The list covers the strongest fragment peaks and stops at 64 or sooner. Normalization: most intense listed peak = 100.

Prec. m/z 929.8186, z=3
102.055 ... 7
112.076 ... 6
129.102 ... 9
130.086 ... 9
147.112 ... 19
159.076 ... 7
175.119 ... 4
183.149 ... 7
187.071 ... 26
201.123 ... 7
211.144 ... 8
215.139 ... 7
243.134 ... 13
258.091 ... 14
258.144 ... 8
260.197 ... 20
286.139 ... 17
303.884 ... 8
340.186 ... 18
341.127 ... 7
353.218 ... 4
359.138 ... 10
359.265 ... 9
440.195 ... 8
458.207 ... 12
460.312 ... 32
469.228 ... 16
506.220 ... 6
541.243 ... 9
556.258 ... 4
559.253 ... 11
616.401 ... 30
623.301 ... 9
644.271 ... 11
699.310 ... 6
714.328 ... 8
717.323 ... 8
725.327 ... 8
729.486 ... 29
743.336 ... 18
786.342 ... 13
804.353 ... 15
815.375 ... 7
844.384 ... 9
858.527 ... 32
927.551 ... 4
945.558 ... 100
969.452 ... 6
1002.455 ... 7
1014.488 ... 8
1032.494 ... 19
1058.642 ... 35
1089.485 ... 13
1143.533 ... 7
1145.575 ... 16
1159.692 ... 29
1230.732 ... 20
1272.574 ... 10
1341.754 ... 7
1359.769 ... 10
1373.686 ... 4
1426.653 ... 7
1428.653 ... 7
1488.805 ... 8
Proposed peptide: GEVPC[Carbamidomethyl]TVTSASPLEEATLSELK[Formyl]TVLK, probability 0.90
Modified residues: carbamidomethylation on C5 and formylation on K22 | Mass error: +2.9 ppm | Bonds covered: 20 of 25 | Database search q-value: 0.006 | Organism: Homo sapiens | Observed mass: 2786.434 Da
Peak annotations: 102.055 = imm(E), 129.102 = y1-18, 130.086 = y1-17, 147.112 = y1, 159.076 = a2, 183.149 = int PL-28, 187.071 = b2, 201.123 = int TV, 211.144 = int PL, 215.139 = int TL, 243.134 = int LE, 258.091 = int PC[Carbamidomethyl], 258.144 = a3, 260.197 = y2, 286.139 = b3, 340.186 = int PLE, 341.127 = int PC[Carbamidomethyl]T-18, 359.138 = int PC[Carbamidomethyl]T, 359.265 = y3, 458.207 = int VPC[Carbamidomethyl]T, 460.312 = y4, 469.228 = int PLEE, 559.253 = int PC[Carbamidomethyl]TVT, 616.401 = y5, 644.271 = b6, 725.327 = b7-18, 729.486 = y6, 743.336 = b7, 844.384 = b8, 858.527 = y7, 927.551 = y8-18, 945.558 = y8, 1002.455 = b10, 1058.642 = y9, 1089.485 = b11, 1159.692 = y10, 1230.732 = y11, 1341.754 = y12-18, 1359.769 = y12, 1428.653 = b14, 1488.805 = y13

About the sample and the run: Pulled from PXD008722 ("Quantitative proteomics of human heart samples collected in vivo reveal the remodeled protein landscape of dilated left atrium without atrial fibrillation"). Species: Homo sapiens. Sample details: material: right atrium biopsy; clinical group: mitral valve regurgitation; fraction: 9. The protease here was trypsin. Precursors were fragmented using HCD; instrument: Q Exactive.